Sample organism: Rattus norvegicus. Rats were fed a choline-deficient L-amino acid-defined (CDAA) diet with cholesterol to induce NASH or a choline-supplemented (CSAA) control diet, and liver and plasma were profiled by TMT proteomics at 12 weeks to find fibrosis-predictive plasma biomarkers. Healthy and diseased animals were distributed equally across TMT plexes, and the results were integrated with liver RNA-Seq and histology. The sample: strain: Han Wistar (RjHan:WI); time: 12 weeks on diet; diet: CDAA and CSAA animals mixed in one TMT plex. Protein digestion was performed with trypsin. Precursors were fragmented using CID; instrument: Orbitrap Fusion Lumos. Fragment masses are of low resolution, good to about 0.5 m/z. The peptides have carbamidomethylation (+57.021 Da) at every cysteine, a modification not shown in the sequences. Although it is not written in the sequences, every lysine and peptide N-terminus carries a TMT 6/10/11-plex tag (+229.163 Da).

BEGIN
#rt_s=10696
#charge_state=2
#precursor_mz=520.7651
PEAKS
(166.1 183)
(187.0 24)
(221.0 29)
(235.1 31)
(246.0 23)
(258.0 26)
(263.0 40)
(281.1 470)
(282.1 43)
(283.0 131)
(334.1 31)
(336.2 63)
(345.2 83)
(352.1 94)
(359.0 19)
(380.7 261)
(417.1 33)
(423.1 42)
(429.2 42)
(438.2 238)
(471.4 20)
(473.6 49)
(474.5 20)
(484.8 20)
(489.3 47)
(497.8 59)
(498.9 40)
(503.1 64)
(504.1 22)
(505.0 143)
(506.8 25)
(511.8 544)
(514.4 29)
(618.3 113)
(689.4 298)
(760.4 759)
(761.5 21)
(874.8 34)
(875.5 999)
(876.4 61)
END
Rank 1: TWTAADF
P(correct): 0.98
Modified residues: only the fixed ones
Elemental formula: C46[13C]4H70N9[15N]O14
Calculated mass: 1039.5178 Da
Precursor mass error: -2.0 ppm
Bonds covered: 4 of 6
Termini: one end was not made by the enzyme
Residues whose order the peaks leave open: T1-T3
Assignments: 166.1 is y1; 281.1 is y2; 352.1 is y3; 423.1 is y4; 618.3 is b3; 689.4 is b4; 760.4 is b5; 875.5 is b6; 263.0 is y2-H2O; 334.1 is y3-H2O; 489.3 is a2; 511.8 is parent-H2O++; 761.5 is b5 M+1; 876.4 is b6 M+1